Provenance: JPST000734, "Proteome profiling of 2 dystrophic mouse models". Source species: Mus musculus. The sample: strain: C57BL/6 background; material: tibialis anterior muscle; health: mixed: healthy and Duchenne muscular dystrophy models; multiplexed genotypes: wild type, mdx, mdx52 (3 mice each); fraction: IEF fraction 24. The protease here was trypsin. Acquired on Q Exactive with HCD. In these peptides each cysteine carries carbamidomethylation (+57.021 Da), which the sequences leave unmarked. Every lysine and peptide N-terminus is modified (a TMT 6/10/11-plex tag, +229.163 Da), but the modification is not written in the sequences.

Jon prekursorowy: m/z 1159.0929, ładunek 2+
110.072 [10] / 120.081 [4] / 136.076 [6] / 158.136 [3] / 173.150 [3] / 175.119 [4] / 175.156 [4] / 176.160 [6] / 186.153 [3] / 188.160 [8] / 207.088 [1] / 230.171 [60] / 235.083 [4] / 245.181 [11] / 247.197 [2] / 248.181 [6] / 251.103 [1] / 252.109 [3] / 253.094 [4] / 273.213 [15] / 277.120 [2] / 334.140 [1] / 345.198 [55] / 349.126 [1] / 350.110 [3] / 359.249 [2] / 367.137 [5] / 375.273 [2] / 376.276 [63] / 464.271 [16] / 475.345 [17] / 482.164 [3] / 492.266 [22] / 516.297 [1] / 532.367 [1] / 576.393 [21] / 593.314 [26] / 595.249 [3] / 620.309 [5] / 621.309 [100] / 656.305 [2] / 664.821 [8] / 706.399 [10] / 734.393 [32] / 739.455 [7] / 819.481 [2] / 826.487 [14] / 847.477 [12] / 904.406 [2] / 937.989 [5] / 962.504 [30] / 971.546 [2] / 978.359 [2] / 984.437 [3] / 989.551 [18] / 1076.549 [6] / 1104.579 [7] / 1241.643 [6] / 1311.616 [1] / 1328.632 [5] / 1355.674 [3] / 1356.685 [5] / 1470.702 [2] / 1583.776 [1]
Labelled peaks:
y1: 376.276
y2: 475.345
y3: 576.393
y4: 739.455
y5: 826.487
y6: 989.551
y7: 1104.579
y8: 1241.643
y9: 1355.674
y10: 1470.702
b1: 345.198
b2: 492.266
b3: 621.309
b4: 734.393
b5: 847.477
b6: 962.504
b7: 1076.549
b9: 1328.632
b9++: 664.821
y1-NH3: 359.249
y6-H2O: 971.546
b9-NH3: 1311.616
b9-NH3++: 656.305
a2: 464.271
a3: 593.314
a4: 706.399
a5: 819.481
internal YS: 251.103
internal NH: 252.109
internal HD: 253.094
internal FE: 277.120
internal DNH: 367.137
internal DNHD: 482.164
immonium H: 110.072
immonium F: 120.081
immonium Y: 136.076
whole tag: 230.171
y9 isotope: 1356.685
Candidates, best first: {"DFEIIDNHDYSYTVK": "99%"}
Modified residues: only the fixed ones
Formula: C100[13C]8H159N21[15N]2O33
Precursor mass error: +1.4 ppm
Intensity explained: 86%
Bonds covered: 14 of 14
Protein: Filamin-C (Flnc, Q8VHX6)